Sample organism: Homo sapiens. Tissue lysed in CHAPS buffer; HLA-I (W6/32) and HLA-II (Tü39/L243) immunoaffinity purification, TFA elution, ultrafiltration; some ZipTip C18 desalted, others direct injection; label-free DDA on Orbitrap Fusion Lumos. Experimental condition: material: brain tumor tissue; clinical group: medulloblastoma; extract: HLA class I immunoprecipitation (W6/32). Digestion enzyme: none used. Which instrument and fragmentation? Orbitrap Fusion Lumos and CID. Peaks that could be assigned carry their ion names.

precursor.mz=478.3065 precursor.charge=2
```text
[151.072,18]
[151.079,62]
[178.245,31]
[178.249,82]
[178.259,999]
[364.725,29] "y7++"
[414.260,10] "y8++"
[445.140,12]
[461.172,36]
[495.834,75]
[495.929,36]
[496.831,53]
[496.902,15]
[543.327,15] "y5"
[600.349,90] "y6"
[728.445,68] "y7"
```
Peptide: KVKGPALSR - probable, 90%
Mods: none
Calculated monoisotopic mass: 954.5974 Da
Share of listed intensity explained: 13%
Bond coverage: 4 of 8
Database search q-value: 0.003